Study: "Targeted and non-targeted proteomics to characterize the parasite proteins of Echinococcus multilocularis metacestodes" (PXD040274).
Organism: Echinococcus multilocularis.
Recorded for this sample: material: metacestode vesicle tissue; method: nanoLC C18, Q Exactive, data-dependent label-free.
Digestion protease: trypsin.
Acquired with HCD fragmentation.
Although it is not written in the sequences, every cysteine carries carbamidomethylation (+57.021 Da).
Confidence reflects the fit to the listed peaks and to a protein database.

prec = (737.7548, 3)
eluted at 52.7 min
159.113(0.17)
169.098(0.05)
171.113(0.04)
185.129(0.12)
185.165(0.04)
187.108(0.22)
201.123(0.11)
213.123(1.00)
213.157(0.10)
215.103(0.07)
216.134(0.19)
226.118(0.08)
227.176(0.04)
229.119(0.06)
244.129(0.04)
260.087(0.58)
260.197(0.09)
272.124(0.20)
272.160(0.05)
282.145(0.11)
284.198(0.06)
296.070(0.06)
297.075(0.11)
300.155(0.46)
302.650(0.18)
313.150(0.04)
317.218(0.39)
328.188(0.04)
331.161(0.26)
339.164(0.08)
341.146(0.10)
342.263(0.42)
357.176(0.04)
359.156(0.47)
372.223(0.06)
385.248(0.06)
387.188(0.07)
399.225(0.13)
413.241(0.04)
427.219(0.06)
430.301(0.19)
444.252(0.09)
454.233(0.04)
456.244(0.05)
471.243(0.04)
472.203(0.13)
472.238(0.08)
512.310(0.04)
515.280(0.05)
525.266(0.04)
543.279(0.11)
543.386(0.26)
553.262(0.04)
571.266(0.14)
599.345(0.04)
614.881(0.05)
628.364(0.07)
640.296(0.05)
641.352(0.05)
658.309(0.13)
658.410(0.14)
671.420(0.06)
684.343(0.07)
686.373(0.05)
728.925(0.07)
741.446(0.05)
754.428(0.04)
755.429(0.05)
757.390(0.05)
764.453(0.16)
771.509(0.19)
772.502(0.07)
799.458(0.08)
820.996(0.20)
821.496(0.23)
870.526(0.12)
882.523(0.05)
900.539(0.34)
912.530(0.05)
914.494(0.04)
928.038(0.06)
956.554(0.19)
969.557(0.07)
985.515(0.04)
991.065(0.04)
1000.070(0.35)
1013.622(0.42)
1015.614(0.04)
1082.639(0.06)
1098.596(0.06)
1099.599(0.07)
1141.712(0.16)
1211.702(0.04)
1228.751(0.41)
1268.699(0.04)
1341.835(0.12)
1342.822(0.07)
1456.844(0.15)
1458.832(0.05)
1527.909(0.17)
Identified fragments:
ion	m/z
y2 +IK	260.197
y3 +G	317.218
y3^2+	159.113
y4 +L	430.301
y5 +I	543.386
y6 +D	658.410
y8 +EL	900.539
y9 +I	1013.622
y10 +K	1141.712
y11 +S	1228.751
y11^2+	614.881
y12 +I	1341.835
y12^2+	671.420
y14 +AD	1527.909
y14^2+	764.453
y15^2+ +L	820.996
y16^2+ +V	870.526
y17^2+ +D	928.038
y18^2+ +G	956.554
y19^2+ +S	1000.070
b2 +[Acetyl]-AV	213.123
b3 +S	300.155
b4 +G	357.176
b5 +D	472.203
b6 +V	571.266
y8-H2O	882.523
y19-H2O^2+	991.065
b3-H2O	282.145
b4-H2O	339.164
b6-H2O	553.262
a2	185.129
a3	272.160
a6	543.279
VS-H2O internal	169.098
LG internal	171.113
VS internal	187.108
IS internal	201.123
DV internal	215.103
SK internal	216.134
VSG-H2O internal	226.118
IL internal	227.176
DI internal	229.119
VSG internal	244.129
SGD internal	260.087
GDV internal	272.124
VLA internal	284.198
DVL internal	328.188
VSGD internal	359.156
ADIS internal	387.188
DVLA internal	399.225
LADI internal	413.241
IELD internal	471.243
y15^2+ M+1	821.496
Candidate: [Acetyl]-AVSGDVLADISKIELDILGIK
Est. probability: 0.99
Formula: C99H171N23O33; Calculated monoisotopic mass: 2210.2410 Da; Precursor mass error: +0.7 ppm; Matched intensity: 71%; Backbone bonds with an ion: 16 of 20; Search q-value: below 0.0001; Taxon: Echinococcus multilocularis; Order taken from the database: A1-V2, A8-D9, E14-L15, I20-K21